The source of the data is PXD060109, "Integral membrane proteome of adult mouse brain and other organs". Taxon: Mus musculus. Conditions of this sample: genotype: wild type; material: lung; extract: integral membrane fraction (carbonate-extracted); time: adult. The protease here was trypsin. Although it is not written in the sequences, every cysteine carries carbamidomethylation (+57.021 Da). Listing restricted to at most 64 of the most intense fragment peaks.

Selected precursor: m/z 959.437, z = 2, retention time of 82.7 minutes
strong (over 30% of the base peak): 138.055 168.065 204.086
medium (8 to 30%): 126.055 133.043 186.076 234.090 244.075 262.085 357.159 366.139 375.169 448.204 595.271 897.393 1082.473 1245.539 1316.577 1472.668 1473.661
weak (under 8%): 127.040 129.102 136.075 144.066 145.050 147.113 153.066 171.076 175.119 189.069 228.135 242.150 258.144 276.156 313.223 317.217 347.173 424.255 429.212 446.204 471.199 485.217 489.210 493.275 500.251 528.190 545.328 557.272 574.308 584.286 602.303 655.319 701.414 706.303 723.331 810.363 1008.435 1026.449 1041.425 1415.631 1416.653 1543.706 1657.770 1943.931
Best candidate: CTIAGVAYGQSSQFGDEK, 99%
Bonds covered: 14 of 17
Peak labels: 147.113 (y1) | 276.156 (y2) | 448.204 (y4) | 595.271 (y5) | 723.331 (y6) | 810.363 (y7) | 897.393 (y8) | 1082.473 (y10) | 1245.539 (y11) | 1316.577 (y12) | 1415.631 (y13) | 1472.668 (y14) | 1543.706 (y15) | 262.085 (b2) | 375.169 (b3) | 446.204 (b4) | 602.303 (b6) | 129.102 (y1-H2O) | 258.144 (y2-H2O) | 706.303 (y6-NH3) | 1008.435 (y9-NH3) | 244.075 (b2-H2O) | 357.159 (b3-H2O) | 485.217 (b5-H2O) | 584.286 (b6-H2O) | 655.319 (b7-H2O) | 133.043 (a1) | 234.090 (a2) | 347.173 (a3) | 228.135 (internal AGV) | 242.150 (internal IAG) | 136.075 (imm. Y) | 1473.661 (y14 isotope)